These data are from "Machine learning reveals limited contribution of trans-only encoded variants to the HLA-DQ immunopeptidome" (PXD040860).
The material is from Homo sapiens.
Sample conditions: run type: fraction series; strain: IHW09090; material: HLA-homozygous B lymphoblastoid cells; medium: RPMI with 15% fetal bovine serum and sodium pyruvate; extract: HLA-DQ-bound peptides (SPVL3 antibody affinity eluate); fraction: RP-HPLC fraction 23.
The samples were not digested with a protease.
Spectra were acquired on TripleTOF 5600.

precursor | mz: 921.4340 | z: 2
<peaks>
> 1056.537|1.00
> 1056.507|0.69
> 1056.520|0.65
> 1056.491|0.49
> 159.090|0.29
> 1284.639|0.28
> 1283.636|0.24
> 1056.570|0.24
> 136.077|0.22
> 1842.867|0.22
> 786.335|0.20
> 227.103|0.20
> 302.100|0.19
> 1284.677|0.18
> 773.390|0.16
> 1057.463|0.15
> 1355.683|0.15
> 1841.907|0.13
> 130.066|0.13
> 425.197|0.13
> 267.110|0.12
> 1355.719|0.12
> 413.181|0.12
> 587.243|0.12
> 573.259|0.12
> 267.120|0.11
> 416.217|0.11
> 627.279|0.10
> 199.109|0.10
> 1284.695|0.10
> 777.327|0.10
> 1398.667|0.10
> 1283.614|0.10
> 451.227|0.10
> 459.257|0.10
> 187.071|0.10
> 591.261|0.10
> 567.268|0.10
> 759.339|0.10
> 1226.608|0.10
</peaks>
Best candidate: GEDWAGGLPWGGRSPGGVS
Probability correct: 90%
PTMs: none | Elemental formula: C81H116N24O26 | Explained intensity: 29% | Cleavages seen: 7 of 18 | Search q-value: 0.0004
Peak identities: imm W at 159.09 | b2 at 187.07 | b3 at 302.10 | y5 at 416.22 | y9 at 773.39 | b8 at 786.34 | y11 at 1056.52 | y13 at 1226.61 | y14 at 1283.64 | y14+i at 1284.64